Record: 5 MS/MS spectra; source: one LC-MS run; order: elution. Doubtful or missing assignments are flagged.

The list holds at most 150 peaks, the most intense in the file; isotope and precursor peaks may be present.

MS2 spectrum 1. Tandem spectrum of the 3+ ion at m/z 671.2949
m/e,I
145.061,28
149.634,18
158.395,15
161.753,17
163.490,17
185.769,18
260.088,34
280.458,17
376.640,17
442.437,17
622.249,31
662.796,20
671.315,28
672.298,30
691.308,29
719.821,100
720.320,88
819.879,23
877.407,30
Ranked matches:
  SGDGGSLGSGSRSGDGGSSGSGAR - toss-up
Measured neutral mass: 2010.863 Da
Peak annotations:
145.061	b2
260.088	b3
691.308	y16^2+
719.821	y17^2+
720.320	y17^2+ iso1
819.879	y19^2+

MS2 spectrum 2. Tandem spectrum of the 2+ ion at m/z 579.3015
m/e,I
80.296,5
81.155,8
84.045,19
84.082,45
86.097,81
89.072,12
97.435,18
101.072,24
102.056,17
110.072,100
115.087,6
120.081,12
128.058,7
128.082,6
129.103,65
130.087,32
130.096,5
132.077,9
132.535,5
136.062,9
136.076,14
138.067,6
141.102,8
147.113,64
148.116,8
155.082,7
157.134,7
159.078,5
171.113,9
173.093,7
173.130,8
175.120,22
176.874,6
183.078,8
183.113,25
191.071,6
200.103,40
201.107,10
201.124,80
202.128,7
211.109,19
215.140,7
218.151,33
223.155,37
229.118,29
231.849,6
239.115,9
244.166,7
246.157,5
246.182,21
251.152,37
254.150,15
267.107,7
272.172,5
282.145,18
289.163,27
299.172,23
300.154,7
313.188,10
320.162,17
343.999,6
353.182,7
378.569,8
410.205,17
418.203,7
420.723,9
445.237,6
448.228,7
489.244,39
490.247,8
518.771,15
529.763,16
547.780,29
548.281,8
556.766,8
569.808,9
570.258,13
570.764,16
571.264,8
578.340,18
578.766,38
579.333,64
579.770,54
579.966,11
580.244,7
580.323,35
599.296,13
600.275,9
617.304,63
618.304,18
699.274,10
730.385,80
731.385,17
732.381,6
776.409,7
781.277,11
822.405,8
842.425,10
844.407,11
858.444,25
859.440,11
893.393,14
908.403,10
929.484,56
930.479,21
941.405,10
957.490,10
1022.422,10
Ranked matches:
  EVAQLQAENR - near certain
Chemical formula: C47H80N16O18; Precursor error: +4.1 ppm; Measured neutral mass: 1156.588 Da
Peak annotations:
84.045	immonium E-H2O
86.097	immonium L/I
101.072	immonium Q
102.056	a1
175.120	y1
201.124	a2
202.128	a2 iso1
211.109	b2-H2O
229.118	b2
282.145	b3-H2O
289.163	y2
299.172	int. VAQ
300.154	b3
313.188	int. AQL
410.205	b4-H2O
418.203	y3
420.723	y7-H2O^2+
489.244	y4
490.247	y4 iso1
599.296	y5-H2O
600.275	y5-NH3
617.304	y5
618.304	y5 iso1
730.385	y6
731.385	y6 iso1
858.444	y7
929.484	y8

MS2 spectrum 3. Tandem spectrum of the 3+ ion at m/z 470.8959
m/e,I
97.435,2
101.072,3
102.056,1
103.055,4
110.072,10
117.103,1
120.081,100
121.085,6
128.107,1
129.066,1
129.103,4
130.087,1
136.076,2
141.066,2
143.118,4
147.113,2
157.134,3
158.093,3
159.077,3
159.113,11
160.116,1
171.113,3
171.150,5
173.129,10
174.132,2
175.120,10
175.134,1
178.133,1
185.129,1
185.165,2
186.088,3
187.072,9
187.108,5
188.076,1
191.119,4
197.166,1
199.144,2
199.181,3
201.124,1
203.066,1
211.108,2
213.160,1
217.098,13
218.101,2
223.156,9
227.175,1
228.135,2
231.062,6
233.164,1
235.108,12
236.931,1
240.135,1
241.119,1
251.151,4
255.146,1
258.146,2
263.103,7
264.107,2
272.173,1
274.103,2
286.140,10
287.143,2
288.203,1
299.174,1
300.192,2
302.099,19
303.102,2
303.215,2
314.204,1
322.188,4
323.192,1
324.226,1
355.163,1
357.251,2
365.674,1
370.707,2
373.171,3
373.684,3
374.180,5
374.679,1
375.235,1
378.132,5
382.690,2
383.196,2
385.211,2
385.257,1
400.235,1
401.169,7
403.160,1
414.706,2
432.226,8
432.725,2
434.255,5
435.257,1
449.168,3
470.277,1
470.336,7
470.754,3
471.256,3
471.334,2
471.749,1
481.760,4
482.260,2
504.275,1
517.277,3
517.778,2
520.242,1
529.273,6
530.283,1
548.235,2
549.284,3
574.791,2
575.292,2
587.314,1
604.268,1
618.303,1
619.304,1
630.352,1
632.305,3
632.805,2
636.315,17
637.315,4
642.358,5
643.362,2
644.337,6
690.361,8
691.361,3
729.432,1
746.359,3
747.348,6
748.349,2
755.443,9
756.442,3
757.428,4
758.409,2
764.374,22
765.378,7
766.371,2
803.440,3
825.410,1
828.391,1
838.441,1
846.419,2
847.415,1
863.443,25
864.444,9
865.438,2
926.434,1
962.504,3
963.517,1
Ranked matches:
  FDGESKEWKER - likely
Measured neutral mass: 1409.666 Da
Peak annotations:
102.056	immonium E
120.081	immonium F
121.085	immonium F iso1
158.093	y1-NH3
175.120	y1
235.108	a2
263.103	b2
264.107	b2 iso1
274.103	int. GES
302.099	int. DGE
303.102	int. DGE iso1
449.168	b4
481.760	y7^2+
482.260	y7^2+ iso1
574.791	y9^2+
575.292	y9^2+ iso1
632.305	y10^2+
632.805	y10^2+ iso1
962.504	y7

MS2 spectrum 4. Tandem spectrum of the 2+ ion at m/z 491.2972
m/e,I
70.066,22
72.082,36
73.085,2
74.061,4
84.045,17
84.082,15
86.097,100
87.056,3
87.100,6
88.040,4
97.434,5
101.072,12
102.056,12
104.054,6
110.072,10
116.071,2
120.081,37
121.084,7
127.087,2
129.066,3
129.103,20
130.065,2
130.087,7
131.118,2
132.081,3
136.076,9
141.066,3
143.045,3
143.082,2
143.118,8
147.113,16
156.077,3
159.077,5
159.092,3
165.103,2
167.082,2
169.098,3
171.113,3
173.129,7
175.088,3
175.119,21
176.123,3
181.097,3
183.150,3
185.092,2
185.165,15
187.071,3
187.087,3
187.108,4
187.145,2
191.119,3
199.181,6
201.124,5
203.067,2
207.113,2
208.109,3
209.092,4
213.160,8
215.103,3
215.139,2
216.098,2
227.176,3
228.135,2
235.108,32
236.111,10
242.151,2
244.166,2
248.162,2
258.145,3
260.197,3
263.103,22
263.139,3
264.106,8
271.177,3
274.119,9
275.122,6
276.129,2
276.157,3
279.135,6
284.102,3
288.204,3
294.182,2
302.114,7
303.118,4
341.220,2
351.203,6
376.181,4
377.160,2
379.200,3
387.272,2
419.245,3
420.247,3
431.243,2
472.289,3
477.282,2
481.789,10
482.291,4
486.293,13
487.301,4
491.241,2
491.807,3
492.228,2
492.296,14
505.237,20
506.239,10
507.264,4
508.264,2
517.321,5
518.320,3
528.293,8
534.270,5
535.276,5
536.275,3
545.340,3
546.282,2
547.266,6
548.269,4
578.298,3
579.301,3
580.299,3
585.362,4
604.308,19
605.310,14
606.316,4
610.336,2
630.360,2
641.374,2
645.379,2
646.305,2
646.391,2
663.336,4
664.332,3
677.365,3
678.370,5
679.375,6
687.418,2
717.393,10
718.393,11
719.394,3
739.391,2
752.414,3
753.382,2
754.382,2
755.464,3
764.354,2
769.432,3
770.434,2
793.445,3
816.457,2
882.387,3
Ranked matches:
  LVQIPHFK - likely
Measured neutral mass: 980.580 Da
Peak annotations:
70.066	immonium P
72.082	immonium V
73.085	immonium V iso1
84.045	immonium Q-NH3
84.082	immonium K-NH3
86.097	immonium L/I
87.100	immonium L/I iso1
101.072	immonium Q
110.072	immonium H
120.081	immonium F
121.084	immonium F iso1
129.103	y1-H2O
130.087	y1-NH3
147.113	y1
185.165	a2
213.160	b2
294.182	y2
341.220	b3
431.243	y3
528.293	y4
641.374	y5
752.414	y6-NH3
769.432	y6
770.434	y6 iso1

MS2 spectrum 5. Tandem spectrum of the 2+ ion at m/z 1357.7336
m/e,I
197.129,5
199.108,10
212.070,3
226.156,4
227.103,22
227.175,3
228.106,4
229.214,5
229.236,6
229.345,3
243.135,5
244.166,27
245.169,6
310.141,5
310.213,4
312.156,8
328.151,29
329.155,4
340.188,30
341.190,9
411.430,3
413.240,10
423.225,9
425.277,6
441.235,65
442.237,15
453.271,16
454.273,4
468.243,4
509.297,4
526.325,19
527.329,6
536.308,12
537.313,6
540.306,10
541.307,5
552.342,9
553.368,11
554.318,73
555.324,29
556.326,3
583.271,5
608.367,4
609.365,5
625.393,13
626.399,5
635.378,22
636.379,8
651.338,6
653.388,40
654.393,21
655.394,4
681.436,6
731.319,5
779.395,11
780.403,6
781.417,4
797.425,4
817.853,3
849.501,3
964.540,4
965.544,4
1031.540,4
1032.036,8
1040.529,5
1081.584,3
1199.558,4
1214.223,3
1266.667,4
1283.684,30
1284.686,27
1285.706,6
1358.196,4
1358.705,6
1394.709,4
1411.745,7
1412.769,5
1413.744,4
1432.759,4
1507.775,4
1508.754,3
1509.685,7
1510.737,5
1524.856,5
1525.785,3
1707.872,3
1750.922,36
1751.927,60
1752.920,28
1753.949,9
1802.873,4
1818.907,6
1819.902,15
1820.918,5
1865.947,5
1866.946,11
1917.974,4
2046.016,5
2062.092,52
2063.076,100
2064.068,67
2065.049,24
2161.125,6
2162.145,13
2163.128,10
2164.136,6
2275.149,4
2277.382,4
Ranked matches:
  TPELIVPVDPELQPSTSTEQPVIPK - near certain
Chemical formula: C122H200N28O41; Precursor error: +3.7 ppm; Measured neutral mass: 2713.453 Da
Peak annotations:
197.129	int. VP
199.108	b2
226.156	y2-H2O
227.103	int. PE
227.175	int. LI
228.106	int. PE iso1
243.135	int. EL
244.166	y2
245.169	y2 iso1
310.141	b3-H2O
310.213	int. IVP
312.156	int. PVD
328.151	b3
329.155	b3 iso1
340.188	int. PEL
341.190	int. PEL iso1
413.240	a4
423.225	b4-H2O
441.235	b4
442.237	b4 iso1
453.271	int. PELI
454.273	int. PELI iso1
468.243	int. PELQ
526.325	a5
527.329	a5 iso1
536.308	b5-H2O
537.313	b5-H2O iso1
552.342	int. PELIV
553.368	y5
554.318	b5
555.324	b5 iso1
556.326	b5 iso2
625.393	a6
626.399	a6 iso1
635.378	b6-H2O
636.379	b6-H2O iso1
651.338	int. PVDPEL
653.388	b6
654.393	b6 iso1
655.394	b6 iso2
681.436	y6
849.501	b8
964.540	b9
965.544	b9 iso1
1031.540	y19^2+
1032.036	y19^2+ iso1
1081.584	y10-H2O
1266.667	y12-NH3
1283.684	y12
1284.686	y12 iso1
1285.706	b12-H2O
1394.709	y13-NH3
1411.745	y13
1750.922	y16
1751.927	y16 iso1
1752.920	y16 iso2
1865.947	y17
2062.092	y19
2161.125	y20
2162.145	y20 iso1

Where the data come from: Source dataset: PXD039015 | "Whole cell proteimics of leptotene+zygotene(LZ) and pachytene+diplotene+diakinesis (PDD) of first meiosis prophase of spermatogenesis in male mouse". Organism of origin: Mus musculus. FACS-sorted germ cells lysed in 5% SDS, reduced, alkylated, trypsin digested on S-Trap, StageTip desalted; nanoLC C18 120-min gradient, Q Exactive Plus data-dependent HCD top15, label-free quantification. The sample was digested using trypsin. The fragmentation method was HCD, and the measurements were made on Q Exactive Plus.